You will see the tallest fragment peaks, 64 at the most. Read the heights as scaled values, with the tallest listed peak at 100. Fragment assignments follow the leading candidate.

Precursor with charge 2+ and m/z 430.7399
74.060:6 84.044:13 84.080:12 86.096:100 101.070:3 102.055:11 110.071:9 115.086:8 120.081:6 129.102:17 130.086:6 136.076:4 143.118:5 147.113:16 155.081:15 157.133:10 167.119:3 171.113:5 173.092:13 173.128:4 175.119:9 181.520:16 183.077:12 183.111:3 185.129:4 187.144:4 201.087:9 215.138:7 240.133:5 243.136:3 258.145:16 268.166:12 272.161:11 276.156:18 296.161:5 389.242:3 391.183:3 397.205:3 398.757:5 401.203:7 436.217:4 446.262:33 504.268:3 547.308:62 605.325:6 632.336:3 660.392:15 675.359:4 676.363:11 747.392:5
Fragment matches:
147.113 → y1
276.156 → y2
389.242 → y3
446.262 → y4
547.308 → y5
660.392 → y6
201.087 → b2
129.102 → y1-H2O
130.086 → y1-NH3
258.145 → y2-H2O
183.077 → b2-H2O
296.161 → b3-H2O
397.205 → b4-H2O
102.055 → a1
173.092 → a2
143.118 → GL-CO internal
157.133 → AI-CO internal
171.113 → GL internal
185.129 → AI internal
187.144 → IT-CO internal
215.138 → IT internal
243.136 → LE internal
272.161 → ITG internal
401.203 → TGLE internal
74.060 → immonium T
84.044 → immonium E-H2O
84.080 → immonium K-NH3
86.096 → immonium L/I
Suggested sequence: EAITGLEK - 0.99
Modifications: none; Monoisotopic mass: 859.4651 Da; Intensity explained: 75%; Bonds covered: 6 of 7; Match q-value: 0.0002; Organism: Toxoplasma gondii; Observed mass: 859.465 Da

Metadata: Biological source: Toxoplasma gondii ME49. Sample conditions: strain: ME49; extract: in-gel tryptic digest. Peptides were produced with trypsin as the protease. Acquired on Orbitrap Eclipse.